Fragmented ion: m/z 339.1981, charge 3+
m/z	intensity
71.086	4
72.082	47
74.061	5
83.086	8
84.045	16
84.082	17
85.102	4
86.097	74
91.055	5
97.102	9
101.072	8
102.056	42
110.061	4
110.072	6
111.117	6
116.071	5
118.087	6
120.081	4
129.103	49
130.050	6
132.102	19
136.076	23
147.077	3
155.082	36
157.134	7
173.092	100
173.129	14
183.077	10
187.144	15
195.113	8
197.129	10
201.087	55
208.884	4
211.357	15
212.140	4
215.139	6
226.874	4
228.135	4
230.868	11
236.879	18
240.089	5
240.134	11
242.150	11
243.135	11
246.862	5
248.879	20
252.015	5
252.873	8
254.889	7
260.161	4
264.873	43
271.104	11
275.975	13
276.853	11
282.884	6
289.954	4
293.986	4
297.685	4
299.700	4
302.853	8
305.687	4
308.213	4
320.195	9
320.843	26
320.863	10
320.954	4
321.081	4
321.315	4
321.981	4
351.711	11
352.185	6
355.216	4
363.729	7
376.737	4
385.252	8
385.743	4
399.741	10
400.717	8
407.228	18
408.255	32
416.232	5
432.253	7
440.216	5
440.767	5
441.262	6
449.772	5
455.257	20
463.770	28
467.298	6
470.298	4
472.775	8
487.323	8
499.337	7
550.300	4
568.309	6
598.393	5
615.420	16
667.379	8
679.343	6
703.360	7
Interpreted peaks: 132.102 -> y1, 260.161 -> y2, 487.323 -> y4, 615.420 -> y5, 308.213 -> y5^2+, 408.255 -> y7^2+, 472.775 -> y8^2+, 201.087 -> b2, 242.150 -> y2-H2O, 243.135 -> y2-NH3, 470.298 -> y4-NH3, 598.393 -> y5-NH3, 299.700 -> y5-NH3^2+, 363.729 -> y6-H2O^2+, 399.741 -> y7-NH3^2+, 463.770 -> y8-H2O^2+, 183.077 -> b2-H2O, 173.092 -> a2, 72.082 -> V immonium, 84.045 -> E-H2O immonium, 84.082 -> K-NH3 immonium, 86.097 -> L/I immonium, 101.072 -> Q immonium, 102.056 -> E immonium
Best candidate: AEAEKKVQL (almost certain)
Mods: none | Chemical formula: C44H78N12O15 | Theoretical neutral mass: 1014.5710 Da | Error: +1.5 ppm | Intensity explained: 44% | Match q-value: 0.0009 | Observed mass: 1014.572 Da

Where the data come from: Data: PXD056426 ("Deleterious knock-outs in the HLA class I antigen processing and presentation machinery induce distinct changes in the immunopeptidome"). The sample comes from Homo sapiens. Enzyme field: none; sample not digested. Note that the data were acquired on Q Exactive HF with HCD fragmentation.